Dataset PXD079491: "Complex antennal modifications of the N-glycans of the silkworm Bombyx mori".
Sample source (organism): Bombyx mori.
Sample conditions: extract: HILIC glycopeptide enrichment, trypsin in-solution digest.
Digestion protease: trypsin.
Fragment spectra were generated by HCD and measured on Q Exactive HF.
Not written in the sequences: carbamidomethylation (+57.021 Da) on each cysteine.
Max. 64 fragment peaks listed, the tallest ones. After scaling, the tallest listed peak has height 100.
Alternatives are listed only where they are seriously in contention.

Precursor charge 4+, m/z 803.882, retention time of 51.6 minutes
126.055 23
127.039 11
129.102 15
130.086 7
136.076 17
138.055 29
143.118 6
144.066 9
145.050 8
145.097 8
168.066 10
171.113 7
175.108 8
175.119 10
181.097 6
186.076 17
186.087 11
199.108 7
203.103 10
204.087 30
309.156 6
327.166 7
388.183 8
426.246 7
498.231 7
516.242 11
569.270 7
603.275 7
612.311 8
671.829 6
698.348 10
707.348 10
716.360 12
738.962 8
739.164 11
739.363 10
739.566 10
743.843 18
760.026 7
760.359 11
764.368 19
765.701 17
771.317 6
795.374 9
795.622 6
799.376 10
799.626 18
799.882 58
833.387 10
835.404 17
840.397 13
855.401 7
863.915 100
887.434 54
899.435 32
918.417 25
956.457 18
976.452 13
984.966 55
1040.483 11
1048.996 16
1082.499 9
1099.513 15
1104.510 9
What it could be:
1) TTGQQSISDPTQGNAGAANASRPDPTATNNNR [firm, 99%]
PTMs: none
Molecular formula: C126H206N46O53
Share of listed intensity explained: 65%
Cleavages seen: 19 of 31
Taxon: Bombyx mori
Precursor neutral mass: 3211.499 Da
Fragment assignments:
y1 175.119
y8 887.434
y10 1099.513
y12^2 671.829
y13^2 707.348
y14^2 764.368
y15^2 799.882
y16^2 835.404
y17^2 863.915
y18^2 899.435
y19^2 956.457
y20^2 984.966
y21^2 1048.996
y23^3 765.701
b2 203.103
b4 388.183
b5 516.242
b6 603.275
b7 716.360
b9 918.417
y17-NH3^2 855.401
y20-NH3^2 976.452
y21-NH3^2 1040.483
b5-H2O 498.231
b7-H2O 698.348
a2 175.108
precursor-H2O^4 799.376
precursor-NH3^4 799.626
internal-PT-CO 171.113
internal-PT-H2O 181.097
internal-GQ 186.087
internal-PT 199.108
internal-PTQ-H2O 309.156
internal-PTQ 327.166
internal-PTQGNA 569.270